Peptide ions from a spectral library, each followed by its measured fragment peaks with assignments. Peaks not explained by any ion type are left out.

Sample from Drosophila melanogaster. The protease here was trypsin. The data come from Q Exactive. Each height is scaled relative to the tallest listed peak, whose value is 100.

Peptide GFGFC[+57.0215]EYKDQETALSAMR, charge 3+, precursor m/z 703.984
[
175.12 (21) <y1>
177.10 (100) <a2>
205.10 (37) <b2>
262.12 (36) <b3>
290.08 (21) <internal C[+57.0215]E>
292.17 (8) <internal YK>
377.20 (15) <y3>
453.15 (8) <internal C[+57.0215]EY>
464.23 (57) <y4>
577.31 (50) <y5>
625.31 (12) <y11^2>
648.35 (48) <y6>
706.84 (11) <y12^2>
749.40 (51) <y7>
842.38 (9) <y14-H2O^2>
851.38 (38) <y14^2>
878.44 (24) <y8>
953.42 (37) <y16^2>
989.46 (8) <y9-NH3>
1006.50 (18) <y9>
1104.49 (9) <y10-NH3>
1121.53 (43) <y10>
1249.62 (12) <y11>
1412.69 (8) <y12>
]
Confidence: very strong, 99%